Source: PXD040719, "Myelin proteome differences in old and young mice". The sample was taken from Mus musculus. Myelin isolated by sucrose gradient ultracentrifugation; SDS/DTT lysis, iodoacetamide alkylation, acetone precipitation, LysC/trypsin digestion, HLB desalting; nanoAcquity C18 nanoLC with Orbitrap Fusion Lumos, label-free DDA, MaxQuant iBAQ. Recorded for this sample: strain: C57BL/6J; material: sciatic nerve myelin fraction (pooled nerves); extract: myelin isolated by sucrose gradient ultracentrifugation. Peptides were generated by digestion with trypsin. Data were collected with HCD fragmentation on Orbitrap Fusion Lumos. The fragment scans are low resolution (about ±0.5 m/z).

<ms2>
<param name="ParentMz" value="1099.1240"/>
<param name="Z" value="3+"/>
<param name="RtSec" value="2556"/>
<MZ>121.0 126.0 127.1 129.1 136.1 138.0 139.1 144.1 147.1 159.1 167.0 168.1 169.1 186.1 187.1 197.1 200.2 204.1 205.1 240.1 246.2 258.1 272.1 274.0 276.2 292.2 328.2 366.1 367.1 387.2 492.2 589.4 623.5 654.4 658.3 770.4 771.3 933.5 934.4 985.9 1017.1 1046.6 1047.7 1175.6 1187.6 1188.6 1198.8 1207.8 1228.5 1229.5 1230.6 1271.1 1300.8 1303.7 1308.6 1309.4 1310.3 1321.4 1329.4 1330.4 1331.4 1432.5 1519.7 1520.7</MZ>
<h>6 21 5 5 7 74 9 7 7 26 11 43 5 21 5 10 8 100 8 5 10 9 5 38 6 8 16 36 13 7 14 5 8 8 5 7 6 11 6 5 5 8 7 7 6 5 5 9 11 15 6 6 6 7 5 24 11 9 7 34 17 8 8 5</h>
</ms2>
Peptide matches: {"AQQYYFDAAEAEAWMSEQELYMM[Oxidation]SEEK picked at isotope +1": 0.90}
Monoisotopic mass: 3293.3515 Da; Explained intensity: 26%; Bonds covered: 15 of 26; Protein match: Spectrin beta chain, non-erythrocytic 1 (Sptbn1, Q62261); Location: 1594-1620; Organism: Mus musculus; Neutral mass: 3294.350 Da (M+1 peak)
Annotation:
- y_1-H2O+, 129.1
- imm Y, 136.1
- y_1+, 147.1
- imm W, 159.1
- b_2+, 200.2
- b_4++, 246.2
- y_2-H2O+, 258.1
- y_2+, 276.2
- b_3+, 328.2
- y_3-H2O+, 387.2
- y_4+, 492.2
- b_5+, 654.4
- y_6+, 770.4
- y_7+, 933.5
- y_7+ isotope, 934.4
- y_8+, 1046.6
- y_8+ isotope, 1047.7
- y_9+, 1175.6
- b_10+, 1187.6
- b_10+ isotope, 1188.6
- y_10+, 1303.7
- y_22++, 1321.4
- y_11+, 1432.5
- y_12+, 1519.7
- y_12+ isotope, 1520.7